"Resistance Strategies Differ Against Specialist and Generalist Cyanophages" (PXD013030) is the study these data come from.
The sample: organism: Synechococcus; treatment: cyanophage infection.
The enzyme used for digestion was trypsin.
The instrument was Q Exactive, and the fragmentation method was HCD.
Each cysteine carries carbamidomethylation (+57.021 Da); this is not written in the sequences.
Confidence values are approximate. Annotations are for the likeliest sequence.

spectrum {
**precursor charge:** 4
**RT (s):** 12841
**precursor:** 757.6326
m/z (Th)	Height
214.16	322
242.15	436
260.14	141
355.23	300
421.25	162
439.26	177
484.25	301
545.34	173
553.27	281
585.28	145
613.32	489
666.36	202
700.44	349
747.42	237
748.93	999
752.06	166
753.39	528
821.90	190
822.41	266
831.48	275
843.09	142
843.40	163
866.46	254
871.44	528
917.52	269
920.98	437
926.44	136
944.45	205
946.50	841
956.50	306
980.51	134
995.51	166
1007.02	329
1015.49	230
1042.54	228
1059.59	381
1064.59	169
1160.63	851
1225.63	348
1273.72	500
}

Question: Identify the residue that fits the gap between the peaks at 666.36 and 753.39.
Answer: It works out to 87.03, which fits serine (S) (residue mass 87.03).

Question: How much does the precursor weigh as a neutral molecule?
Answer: 3026.501 Da, found by subtracting 1.00728 from the m/z and multiplying the difference by 4.

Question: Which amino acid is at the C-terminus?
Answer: The residue is arginine (R).

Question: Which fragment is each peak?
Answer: 553.27 y4+ | 666.36 y5+ | 753.39 y6+ | 995.51 y8+ | 821.90 y13++ | 871.44 y14++ | 920.98 y15++ | 956.50 y16++ | 1007.02 y17++ | 1042.54 y18++ | 484.25 b5+ | 843.40 b8+ | 944.45 b9+ | 1015.49 b10+ | 926.44 b9-H2O+ | 822.41 y13++ iso1

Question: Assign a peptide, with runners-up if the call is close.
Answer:
- VGQQAPDFTATAVVDQEFKEISLSQYR - 0.99

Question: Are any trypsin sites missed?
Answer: 1 skipped, after K19.

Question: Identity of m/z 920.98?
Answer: m/z 920.98 = y15++; the last 15 residues (VVDQEFKEISLSQYR), charge 2+.

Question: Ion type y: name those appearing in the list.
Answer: y4, y5, y6, y8, y13, y14, y15, y16, y17 and y18.

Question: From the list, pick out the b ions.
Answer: b5, b8, b9 and b10.